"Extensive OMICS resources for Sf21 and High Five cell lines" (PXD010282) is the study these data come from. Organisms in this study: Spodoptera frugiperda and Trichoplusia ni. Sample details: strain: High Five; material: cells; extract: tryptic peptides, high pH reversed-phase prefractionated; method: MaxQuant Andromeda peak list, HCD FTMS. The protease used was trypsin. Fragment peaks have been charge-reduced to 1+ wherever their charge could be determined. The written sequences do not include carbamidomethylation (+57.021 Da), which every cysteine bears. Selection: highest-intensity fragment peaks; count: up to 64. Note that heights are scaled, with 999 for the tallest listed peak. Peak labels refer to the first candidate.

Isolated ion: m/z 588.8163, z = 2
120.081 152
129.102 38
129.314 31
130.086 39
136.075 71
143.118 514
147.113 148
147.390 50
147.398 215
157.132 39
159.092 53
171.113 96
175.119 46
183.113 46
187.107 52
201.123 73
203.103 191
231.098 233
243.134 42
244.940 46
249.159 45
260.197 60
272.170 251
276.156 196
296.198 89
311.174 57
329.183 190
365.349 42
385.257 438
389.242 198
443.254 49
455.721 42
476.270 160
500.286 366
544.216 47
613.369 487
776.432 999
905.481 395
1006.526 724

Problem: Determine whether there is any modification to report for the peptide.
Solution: No, none to report.

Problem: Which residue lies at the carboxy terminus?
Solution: Arginine [R].

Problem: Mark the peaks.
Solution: y1 = 175.12 | y2 = 272.17 | y3 = 385.26 | y4 = 500.29 | y5 = 613.37 | y6 = 776.43 | y7 = 905.48 | y8 = 1006.53 | b2 = 171.11 | a2 = 143.12 | internal TE-28 = 203.10 | internal TE = 231.10 | Y immonium = 136.08

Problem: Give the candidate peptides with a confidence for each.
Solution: GITEYLDIPR - 0.99

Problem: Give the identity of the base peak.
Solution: m/z 776.432, ion y6, the last 6 residues (YLDIPR), charge 1+.

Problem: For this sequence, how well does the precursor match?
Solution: The theoretical m/z is 588.8166, which gives an error of -0.5 ppm.